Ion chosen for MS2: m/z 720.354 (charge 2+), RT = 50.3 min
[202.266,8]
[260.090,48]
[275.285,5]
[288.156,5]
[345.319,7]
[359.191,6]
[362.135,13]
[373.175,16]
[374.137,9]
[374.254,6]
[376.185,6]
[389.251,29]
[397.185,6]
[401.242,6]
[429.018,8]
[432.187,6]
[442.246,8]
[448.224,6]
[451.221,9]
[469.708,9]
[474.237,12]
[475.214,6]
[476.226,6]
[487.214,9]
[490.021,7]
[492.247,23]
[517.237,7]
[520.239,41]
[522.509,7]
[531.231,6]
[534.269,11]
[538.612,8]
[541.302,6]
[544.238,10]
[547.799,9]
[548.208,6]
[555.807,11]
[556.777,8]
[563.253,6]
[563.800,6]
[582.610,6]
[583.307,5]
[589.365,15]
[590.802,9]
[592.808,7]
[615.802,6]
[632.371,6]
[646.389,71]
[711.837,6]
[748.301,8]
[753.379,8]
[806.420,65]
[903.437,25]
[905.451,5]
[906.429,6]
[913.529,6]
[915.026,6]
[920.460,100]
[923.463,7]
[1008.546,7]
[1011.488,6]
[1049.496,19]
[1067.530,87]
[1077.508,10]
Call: SGDLFNC(cam)GSLTIR (confident)
Modifications: carbamidomethylation on C7
Molecular formula: C60H98N18O21S
Calculated mass: 1438.6875 Da
Intensity explained: 60%
Bonds covered: 7 of 12
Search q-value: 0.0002
Measured neutral mass: 1438.693 Da
Residues whose order the peaks leave open: S1-D3, S9-L10, T11-R13
Labelled peaks:
* 389.251 = y3
* 589.365 = y5
* 646.389 = y6
* 806.420 = y7
* 920.460 = y8
* 1067.530 = y9
* 534.269 = y9++
* 260.090 = b3
* 373.175 = b4
* 520.239 = b5
* 903.437 = y8-NH3
* 492.247 = a5
* 711.837 = p-NH3++
* 359.191 = internal GSLT
* 376.185 = internal DLF

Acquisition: Taxon: Homo sapiens. Sample details: strain: FreeStyle 293-F; material: cells; treatment: vehicle (DMSO); time: 10 min. The digestion used trypsin.